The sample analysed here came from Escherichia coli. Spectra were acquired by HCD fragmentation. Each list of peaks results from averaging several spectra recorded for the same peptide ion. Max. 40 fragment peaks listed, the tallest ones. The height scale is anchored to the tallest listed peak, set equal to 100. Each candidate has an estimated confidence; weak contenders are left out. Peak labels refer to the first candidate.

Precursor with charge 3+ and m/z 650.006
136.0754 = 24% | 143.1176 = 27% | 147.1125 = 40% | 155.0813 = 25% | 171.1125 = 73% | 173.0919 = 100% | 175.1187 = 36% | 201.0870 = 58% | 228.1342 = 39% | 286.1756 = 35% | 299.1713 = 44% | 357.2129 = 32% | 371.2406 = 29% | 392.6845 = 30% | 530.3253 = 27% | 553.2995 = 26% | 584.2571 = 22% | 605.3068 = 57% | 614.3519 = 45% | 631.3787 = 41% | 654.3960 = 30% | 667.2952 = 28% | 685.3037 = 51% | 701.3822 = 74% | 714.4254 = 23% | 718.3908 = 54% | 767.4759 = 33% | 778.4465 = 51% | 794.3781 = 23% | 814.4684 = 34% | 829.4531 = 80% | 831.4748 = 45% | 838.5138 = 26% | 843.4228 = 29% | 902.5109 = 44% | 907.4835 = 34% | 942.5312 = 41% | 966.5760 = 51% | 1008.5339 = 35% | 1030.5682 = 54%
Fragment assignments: 147.11 = y1, 530.33 = y5, 631.38 = y6, 778.45 = y7, 907.48 = y8, 1008.53 = y9, 553.30 = y10^2+, 201.09 = b2, 843.42 = b9, 614.35 = y6-17, 173.09 = a2
First choice: AEADKAGLSPTEFTAQALK - 0.90
Modified residues: none
Share of listed intensity explained: 29%
Bonds covered: 8 of 18
Protein: Respiratory nitrate reductase 2 alpha chain (narZ, P19319)
Position in protein: 670-688
Protein's organism: Escherichia coli
Order taken from the database: A1-E2, A3-S9, A15-L18